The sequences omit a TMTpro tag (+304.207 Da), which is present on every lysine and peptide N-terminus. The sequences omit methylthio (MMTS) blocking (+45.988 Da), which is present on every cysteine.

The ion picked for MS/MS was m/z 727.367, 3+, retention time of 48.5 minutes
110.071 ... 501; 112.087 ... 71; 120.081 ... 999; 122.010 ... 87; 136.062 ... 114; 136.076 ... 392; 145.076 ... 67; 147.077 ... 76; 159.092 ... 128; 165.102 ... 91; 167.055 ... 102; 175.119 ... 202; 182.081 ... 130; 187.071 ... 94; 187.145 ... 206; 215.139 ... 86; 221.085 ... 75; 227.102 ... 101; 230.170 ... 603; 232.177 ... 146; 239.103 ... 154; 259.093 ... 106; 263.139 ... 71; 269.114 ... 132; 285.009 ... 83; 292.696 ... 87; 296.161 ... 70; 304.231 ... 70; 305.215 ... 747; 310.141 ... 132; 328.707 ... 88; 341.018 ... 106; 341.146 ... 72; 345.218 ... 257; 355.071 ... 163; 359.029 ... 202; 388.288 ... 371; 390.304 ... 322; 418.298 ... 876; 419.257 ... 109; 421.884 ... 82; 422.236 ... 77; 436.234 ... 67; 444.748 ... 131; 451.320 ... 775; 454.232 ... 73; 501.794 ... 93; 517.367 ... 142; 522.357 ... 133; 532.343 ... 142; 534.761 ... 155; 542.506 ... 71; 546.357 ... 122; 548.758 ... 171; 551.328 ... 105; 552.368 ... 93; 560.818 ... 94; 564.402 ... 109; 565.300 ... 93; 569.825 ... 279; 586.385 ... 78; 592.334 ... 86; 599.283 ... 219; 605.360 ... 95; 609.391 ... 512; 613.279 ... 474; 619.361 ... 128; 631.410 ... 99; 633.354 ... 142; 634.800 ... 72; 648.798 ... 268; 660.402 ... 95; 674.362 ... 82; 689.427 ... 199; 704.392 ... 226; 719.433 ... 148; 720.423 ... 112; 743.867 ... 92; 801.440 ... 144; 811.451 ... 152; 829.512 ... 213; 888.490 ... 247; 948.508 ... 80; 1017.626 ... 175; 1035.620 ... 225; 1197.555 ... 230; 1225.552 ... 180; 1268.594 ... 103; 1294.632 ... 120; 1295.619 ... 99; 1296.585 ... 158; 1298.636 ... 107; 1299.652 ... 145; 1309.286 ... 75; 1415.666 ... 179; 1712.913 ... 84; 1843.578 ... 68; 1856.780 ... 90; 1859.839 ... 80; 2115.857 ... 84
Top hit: RLDECEEAFQGTK
Confidence in the match: 99%
Modified residues: only the fixed ones | Cleavages seen: 7 of 12 | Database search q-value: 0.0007 | Observed mass: 2179.079 Da | Residues the ladder does not order: R1-D3, E4-E6, F9-Q10
Peak annotations: 451.320 y(1), 552.368 y(2), 609.391 y(3), 689.427 b(3), 345.218 b(3)++, 548.758 b(6)++, 1225.552 b(7), 613.279 b(7)++, 1296.585 b(8), 648.798 b(8)++, 719.433 y(4)-H2O, 720.423 y(4)-NH3, 801.440 b(4)-NH3, 1197.555 a(7), 1268.594 a(8), 112.087 R-NH3 immonium, 120.081 F immonium, 305.215 cleaved tag

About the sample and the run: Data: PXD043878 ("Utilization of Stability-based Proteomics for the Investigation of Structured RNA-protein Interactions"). In terms of species, the sample is from Homo sapiens. Sample details: strain: LNCaP; material: nuclear lysate. Peptides were produced with trypsin as the protease. Spectra from Orbitrap Exploris 480, fragmentation method HCD.